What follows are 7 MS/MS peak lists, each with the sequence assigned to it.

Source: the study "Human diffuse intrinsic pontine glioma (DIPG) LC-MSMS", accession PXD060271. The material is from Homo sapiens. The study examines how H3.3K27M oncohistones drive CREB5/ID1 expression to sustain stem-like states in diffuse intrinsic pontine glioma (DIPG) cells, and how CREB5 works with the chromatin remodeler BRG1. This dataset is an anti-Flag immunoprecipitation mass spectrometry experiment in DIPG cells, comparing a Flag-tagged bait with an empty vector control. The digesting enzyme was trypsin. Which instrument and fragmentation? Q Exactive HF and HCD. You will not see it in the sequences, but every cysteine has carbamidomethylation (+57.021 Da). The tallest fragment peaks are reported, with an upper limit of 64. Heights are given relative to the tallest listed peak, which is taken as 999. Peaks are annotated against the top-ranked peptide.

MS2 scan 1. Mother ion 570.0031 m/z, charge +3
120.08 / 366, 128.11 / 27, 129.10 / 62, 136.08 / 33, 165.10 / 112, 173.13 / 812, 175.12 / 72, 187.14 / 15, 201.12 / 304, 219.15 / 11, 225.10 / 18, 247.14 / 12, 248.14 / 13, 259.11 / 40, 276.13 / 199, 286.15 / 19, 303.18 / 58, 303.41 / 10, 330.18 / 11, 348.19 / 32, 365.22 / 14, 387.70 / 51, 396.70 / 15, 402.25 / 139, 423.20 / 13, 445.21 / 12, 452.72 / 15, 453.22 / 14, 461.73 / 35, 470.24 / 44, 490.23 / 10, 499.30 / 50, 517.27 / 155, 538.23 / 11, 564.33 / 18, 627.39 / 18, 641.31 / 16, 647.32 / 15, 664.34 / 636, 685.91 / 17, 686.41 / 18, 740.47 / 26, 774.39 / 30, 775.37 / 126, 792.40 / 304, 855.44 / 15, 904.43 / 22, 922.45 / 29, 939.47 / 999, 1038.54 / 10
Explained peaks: 175.12 y1 +R, 303.18 y2 +Q, 402.25 y3 +V, 499.30 y4 +P, 627.39 y5 +K, 740.47 y6 +L, 685.91 y12^2+, 225.10 b2 +HS, 855.44 b8, 286.15 y2-NH3, 564.33 precursor-NH3^3+, 136.08 immonium Y, 686.41 y12^2+ isotope
Candidates, best first:
* HSLPLGSYLLKPVQR (90%)
Calculated mass: 1706.9832 Da; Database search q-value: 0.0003

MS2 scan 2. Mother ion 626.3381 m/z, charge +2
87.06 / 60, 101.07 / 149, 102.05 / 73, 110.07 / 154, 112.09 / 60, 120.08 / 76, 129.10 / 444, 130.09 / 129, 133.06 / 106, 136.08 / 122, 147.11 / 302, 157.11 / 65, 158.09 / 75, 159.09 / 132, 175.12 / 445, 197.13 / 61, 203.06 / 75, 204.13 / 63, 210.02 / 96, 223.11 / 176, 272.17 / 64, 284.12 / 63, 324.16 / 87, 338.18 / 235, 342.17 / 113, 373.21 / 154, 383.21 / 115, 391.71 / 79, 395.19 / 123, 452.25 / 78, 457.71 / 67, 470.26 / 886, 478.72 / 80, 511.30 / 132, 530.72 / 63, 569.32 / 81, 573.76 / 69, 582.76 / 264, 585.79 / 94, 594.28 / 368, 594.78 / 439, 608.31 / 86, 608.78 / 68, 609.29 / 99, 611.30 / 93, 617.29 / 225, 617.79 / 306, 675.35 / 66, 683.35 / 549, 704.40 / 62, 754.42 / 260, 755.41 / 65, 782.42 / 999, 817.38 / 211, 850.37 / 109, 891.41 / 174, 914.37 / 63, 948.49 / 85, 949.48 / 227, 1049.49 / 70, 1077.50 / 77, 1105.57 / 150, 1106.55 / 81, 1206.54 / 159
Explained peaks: 147.11 y1 +K, 373.21 y3 +PE, 470.26 y4 +P, 569.32 y5 +V, 683.35 b7, 782.42 b8 +V, 391.71 b8^2+, 1105.57 b11 +PPE, 129.10 y1-H2O, 130.09 y1-NH3, 452.25 y4-H2O, 383.21 b8-NH3^2+, 754.42 a8, 324.16 int. PPE, 102.05 immonium E, 112.09 immonium R-NH3
Candidates, best first:
* RPGTAAEVPPEK (90%)
Calculated mass: 1250.6619 Da; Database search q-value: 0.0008; From protein: Adipocyte enhancer-binding protein 1 (AEBP1, Q8IUX7); Species: Homo sapiens

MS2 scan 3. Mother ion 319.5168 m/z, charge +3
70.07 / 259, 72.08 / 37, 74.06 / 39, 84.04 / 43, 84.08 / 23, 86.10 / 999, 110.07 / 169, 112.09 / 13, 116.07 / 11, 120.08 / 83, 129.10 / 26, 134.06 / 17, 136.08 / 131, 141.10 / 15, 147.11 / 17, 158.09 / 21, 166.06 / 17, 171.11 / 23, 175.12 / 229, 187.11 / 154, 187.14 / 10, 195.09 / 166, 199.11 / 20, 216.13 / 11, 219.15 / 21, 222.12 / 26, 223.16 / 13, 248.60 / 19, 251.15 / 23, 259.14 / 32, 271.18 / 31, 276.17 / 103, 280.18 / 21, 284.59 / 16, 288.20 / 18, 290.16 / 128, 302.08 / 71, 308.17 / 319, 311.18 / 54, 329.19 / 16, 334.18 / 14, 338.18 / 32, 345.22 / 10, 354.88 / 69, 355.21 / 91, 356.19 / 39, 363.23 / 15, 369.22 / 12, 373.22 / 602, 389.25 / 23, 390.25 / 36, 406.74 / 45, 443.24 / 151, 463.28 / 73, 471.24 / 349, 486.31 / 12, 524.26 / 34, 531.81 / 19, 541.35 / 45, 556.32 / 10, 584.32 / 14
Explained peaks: 175.12 y1 +R, 276.17 y2 +T, 373.22 y3 +P, 187.11 y3^2+, 486.31 y4 +L, 195.09 b2 +HG, 308.17 b3 +L, 471.24 b4 +Y, 584.32 b5 +L, 158.09 y1-NH3, 259.14 y2-NH3, 355.21 y3-H2O, 356.19 y3-NH3, 290.16 b3-H2O, 280.18 a3, 443.24 a4, 556.32 a5, 171.11 int. GL, 199.11 int. PT, 334.18 int. GLY, 70.07 immonium P, 74.06 immonium T, 86.10 immonium L/I, 110.07 immonium H, 112.09 immonium R-NH3, 136.08 immonium Y
Candidates, best first:
* HGLYLPTR (99%)
Calculated mass: 955.5240 Da; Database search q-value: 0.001; From protein: Fatty acid synthase (FASN, P49327); Species: Homo sapiens

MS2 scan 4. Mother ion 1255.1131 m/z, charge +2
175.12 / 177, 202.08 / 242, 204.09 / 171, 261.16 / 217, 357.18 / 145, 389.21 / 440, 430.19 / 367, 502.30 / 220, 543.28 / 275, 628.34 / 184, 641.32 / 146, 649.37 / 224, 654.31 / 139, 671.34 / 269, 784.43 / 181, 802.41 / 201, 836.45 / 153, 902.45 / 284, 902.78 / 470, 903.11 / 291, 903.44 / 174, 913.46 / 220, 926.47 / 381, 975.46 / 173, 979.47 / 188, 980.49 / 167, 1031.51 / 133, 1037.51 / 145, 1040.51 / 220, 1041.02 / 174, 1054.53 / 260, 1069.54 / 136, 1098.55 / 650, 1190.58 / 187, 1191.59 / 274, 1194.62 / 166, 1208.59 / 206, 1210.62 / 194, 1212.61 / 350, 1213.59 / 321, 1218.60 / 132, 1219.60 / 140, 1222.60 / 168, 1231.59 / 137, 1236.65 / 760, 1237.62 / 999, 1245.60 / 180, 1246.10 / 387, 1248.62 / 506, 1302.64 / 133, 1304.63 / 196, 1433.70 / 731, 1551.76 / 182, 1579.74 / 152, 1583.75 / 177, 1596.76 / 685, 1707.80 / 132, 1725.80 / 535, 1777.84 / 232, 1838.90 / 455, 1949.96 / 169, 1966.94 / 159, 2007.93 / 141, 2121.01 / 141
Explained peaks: 261.16 y2 +NK, 389.21 y4 +GA, 502.30 y5 +L, 649.37 y6 +F, 926.47 y9 +GGY, 1054.53 y10 +Q, 1191.59 y11 +H, 1248.62 y12 +G, 1433.70 y14 +GQ, 1596.76 y15 +Y, 1725.80 y16 +E, 1838.90 y17 +L, 1966.94 y18 +Q, 1040.51 y19^2+ +L, 202.08 b2 +SN, 430.19 b4 +LD, 543.28 b5 +L, 671.34 b6 +Q, 784.43 b7 +L, 913.46 b8 +E, 1583.75 b14, 2007.93 b18, 2121.01 b19 +L, 1037.51 y10-NH3, 1231.59 y12-NH3, 1579.74 y15-NH3, 1707.80 y16-H2O, 975.46 y18-NH3^2+, 1031.51 y19-H2O^2+, 654.31 b6-NH3, 1246.10 precursor-H2O^2+, 357.18 int. DLQ
Candidates, best first:
* SNLDLQLEYGQGHQGGYFLGANK (99%)
Calculated mass: 2508.2034 Da; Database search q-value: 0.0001; From protein: Mitogen-activated protein kinase kinase kinase kinase 3 (MAP4K3, Q8IVH8); Species: Homo sapiens

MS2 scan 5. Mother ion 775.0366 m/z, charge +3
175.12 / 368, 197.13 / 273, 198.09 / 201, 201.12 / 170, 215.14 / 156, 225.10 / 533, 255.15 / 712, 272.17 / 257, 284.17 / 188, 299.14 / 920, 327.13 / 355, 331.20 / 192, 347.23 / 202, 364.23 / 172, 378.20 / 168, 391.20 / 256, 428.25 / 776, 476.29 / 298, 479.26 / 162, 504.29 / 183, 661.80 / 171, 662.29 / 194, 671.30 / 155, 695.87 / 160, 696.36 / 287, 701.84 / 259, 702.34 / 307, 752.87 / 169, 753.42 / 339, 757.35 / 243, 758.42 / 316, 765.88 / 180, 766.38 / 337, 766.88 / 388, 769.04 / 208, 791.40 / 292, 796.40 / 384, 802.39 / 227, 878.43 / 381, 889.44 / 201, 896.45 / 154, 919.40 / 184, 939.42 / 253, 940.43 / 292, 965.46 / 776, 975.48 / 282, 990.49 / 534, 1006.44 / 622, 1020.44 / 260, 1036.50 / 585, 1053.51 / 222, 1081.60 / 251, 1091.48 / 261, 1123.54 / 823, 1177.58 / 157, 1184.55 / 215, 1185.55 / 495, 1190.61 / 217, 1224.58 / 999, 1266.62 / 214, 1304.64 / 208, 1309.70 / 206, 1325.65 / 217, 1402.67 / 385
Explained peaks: 378.20 y4, 889.44 y9, 990.49 y10 +T, 1190.61 y12 +SI, 1304.64 y13 +N, 752.87 y15^2+ +SL, 796.40 y16^2+ +S, 896.45 y18^2+ +SI, 225.10 b2-H2O, 769.04 precursor-H2O^3+
Candidates, best first:
* QNSSDSISSLNSITSHSSIGSSK (90%)
Calculated mass: 2322.0935 Da; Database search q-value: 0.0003; From protein: Neuron navigator 1 (NAV1, Q8NEY1); Species: Homo sapiens

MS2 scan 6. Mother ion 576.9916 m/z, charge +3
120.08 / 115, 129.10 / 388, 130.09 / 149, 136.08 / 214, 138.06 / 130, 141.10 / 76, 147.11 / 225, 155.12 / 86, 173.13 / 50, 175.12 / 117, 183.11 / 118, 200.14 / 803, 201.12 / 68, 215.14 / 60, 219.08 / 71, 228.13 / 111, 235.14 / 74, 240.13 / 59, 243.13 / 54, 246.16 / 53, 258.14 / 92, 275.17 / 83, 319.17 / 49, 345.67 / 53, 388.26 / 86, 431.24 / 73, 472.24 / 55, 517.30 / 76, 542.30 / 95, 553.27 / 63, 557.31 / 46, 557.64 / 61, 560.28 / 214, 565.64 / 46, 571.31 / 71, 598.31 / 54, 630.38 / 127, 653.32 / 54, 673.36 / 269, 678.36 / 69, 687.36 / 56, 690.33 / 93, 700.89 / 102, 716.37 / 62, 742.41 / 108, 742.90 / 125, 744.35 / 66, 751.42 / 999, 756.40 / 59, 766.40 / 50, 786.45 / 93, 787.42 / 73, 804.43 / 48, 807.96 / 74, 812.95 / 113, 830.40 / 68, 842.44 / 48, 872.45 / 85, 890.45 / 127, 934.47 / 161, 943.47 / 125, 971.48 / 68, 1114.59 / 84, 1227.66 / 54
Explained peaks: 147.11 y1 +K, 275.17 y2 +Q, 388.26 y3 +L, 517.30 y4 +E, 630.38 y5 +L, 700.89 y11^2+, 751.42 y12^2+ +T, 807.96 y13^2+ +I, 228.13 b2 +NI, 842.44 b7, 971.48 b8 +E, 129.10 y1-H2O, 130.09 y1-NH3, 258.14 y2-NH3, 742.41 y12-H2O^2+, 742.90 y12-NH3^2+, 200.14 a2, 571.31 precursor-NH3^3+, 173.13 int. TV-CO, 183.11 int. TV-H2O, 201.12 int. TV, 215.14 int. IT, 243.13 int. LE
Candidates, best first:
* NITVREEEKLELQK (99%)
Calculated mass: 1727.9418 Da; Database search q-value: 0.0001; From protein: U5 small nuclear ribonucleoprotein 200 kDa helicase (SNRNP200, O75643); Species: Homo sapiens

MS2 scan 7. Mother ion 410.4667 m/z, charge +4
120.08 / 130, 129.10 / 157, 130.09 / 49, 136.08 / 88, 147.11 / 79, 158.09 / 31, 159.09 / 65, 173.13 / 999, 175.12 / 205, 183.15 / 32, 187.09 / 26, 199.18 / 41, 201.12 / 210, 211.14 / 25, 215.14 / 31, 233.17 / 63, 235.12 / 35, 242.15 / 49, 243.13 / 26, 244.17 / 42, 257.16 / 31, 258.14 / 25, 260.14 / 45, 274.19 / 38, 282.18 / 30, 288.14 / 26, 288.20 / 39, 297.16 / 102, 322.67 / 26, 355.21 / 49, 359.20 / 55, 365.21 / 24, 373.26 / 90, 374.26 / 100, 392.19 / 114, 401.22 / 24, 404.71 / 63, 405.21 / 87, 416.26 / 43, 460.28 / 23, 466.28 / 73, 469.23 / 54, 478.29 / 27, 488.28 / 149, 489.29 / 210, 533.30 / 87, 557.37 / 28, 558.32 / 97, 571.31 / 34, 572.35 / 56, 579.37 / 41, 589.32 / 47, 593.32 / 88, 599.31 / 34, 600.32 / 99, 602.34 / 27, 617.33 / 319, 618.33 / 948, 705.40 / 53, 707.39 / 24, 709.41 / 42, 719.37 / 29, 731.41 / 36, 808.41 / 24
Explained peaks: 147.11 y1 +K, 460.28 y4 +ALE, 589.32 y5 +E, 365.21 b3 +RAH, 478.29 b4 +L, 808.41 b7 +SEN, 404.71 b7^2+, 469.23 b8^2+ +E, 129.10 y1-H2O, 130.09 y1-NH3, 258.14 y2-H2O, 571.31 y5-H2O
Candidates, best first:
* RAHLSENELEALEK (90%)
Calculated mass: 1637.8373 Da; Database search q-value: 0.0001; From protein: RNA-binding protein 10 (RBM10, P98175); Species: Homo sapiens